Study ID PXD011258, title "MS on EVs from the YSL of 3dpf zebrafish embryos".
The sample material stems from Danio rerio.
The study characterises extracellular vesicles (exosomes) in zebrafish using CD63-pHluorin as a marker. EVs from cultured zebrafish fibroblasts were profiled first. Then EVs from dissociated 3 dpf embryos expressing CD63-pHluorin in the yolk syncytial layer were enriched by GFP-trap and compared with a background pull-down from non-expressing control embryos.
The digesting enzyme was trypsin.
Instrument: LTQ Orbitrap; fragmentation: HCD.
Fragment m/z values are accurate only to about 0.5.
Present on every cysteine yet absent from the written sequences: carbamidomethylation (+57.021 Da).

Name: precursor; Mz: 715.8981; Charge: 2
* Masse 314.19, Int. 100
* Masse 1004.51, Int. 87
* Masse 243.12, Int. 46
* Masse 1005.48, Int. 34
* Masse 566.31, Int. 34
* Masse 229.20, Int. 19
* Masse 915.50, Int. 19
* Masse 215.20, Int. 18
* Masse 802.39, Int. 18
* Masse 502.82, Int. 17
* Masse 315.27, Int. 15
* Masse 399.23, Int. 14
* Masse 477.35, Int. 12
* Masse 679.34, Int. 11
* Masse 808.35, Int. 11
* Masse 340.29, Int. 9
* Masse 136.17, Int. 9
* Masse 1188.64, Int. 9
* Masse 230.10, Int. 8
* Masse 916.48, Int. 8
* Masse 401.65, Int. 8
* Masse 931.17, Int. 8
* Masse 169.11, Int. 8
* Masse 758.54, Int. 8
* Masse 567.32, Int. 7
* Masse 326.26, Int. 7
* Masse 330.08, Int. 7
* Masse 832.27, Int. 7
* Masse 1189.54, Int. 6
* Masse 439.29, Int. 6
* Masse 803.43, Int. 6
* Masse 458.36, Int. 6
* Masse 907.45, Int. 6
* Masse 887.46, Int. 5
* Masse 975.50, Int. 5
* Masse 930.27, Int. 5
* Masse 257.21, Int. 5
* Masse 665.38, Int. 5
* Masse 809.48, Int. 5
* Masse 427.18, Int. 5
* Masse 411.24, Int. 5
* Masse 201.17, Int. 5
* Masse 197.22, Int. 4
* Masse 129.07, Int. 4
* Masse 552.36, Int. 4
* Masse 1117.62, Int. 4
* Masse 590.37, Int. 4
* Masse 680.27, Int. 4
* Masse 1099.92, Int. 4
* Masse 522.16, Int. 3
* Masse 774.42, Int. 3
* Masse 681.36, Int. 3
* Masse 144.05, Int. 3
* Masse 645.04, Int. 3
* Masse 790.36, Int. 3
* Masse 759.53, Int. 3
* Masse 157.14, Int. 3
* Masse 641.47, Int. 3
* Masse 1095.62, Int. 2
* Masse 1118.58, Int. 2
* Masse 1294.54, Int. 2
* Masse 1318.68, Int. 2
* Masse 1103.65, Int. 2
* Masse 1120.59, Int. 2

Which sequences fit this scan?
IEALPVELPEHIA
Est. probability: 99%
Could also be: -

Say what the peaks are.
{"a2+": 215.20, "b2+": 243.12, "b3+": 314.19, "y3+ or y6++": 340.29, "a4+": 399.23, "b4+": 427.18, "y9++": 502.82, "y5+": 566.31, "y5+ iso1": 567.32, "y6+": 679.34, "y6+ iso1": 680.27, "y7-H2O+": 790.36, "y7+": 808.35, "y7+ iso1": 809.48, "y8+": 907.45, "y9+": 1004.51, "y9+ iso1": 1005.48, "y10+": 1117.62, "y10+ iso1": 1118.58, "y11+": 1188.64, "y11+ iso1": 1189.54}